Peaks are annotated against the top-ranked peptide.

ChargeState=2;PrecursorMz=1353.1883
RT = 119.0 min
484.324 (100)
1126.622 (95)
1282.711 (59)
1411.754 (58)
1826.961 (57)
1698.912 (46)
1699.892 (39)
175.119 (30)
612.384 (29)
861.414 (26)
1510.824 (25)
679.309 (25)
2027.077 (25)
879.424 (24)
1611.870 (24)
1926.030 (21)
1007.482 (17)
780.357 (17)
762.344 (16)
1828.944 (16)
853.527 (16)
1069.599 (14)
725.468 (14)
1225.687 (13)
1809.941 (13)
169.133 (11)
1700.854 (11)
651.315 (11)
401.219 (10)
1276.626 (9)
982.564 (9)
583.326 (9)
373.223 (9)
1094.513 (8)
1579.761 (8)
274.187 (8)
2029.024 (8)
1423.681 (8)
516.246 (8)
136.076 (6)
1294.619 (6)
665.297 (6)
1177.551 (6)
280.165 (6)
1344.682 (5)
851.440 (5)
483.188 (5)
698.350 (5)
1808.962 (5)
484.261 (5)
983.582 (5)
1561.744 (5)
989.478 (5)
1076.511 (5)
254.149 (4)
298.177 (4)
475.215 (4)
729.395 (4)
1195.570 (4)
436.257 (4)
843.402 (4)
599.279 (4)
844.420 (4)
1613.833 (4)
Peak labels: imm Y (136.076), y1 (175.119), int(GPV) (254.149), y2 (274.187), int(PVT-18) (280.165), int(PVT) (298.177), int(FGPV) (401.219), b4 (483.188), y4 (484.324), y5 (612.384), a6 (651.315), b6 (679.309), y6 (725.468), b7-18 (762.344), b7 (780.357), y7 (853.527), b8-18 (861.414), b8 (879.424), y8 (982.564), b9-18 (989.478), b9 (1007.482), y9 (1069.599), b10-18 (1076.511), b10 (1094.513), y10 (1126.622), b11-18 (1177.551), b11 (1195.570), y11 (1225.687), b12-18 (1276.626), y12 (1282.711), p-17^2 (1344.682), y13 (1411.754), b13 (1423.681), y14 (1510.824), b15-18 (1561.744), b15 (1579.761), y15 (1611.870), y16 (1698.912), y17-18 (1808.962), y17-17 (1809.941), y17 (1826.961), y18 (1926.030), y19 (2027.077)
Sequences that fit: {"YDFGPVTVQSTVEGVGSEQLQPLVR": "99%"}
Formula: C120H189N31O40 | Calculated monoisotopic mass: 2704.3708 Da | Error: -3.2 ppm | Matched intensity: 84% | Precursor neutral mass: 2704.362 Da | Residues whose order the peaks leave open: Y1-G4, P5-V6, P22-L23

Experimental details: The proteins were cleaved with trypsin. Mass spectrometer Orbitrap Exploris 480, fragmentation HCD.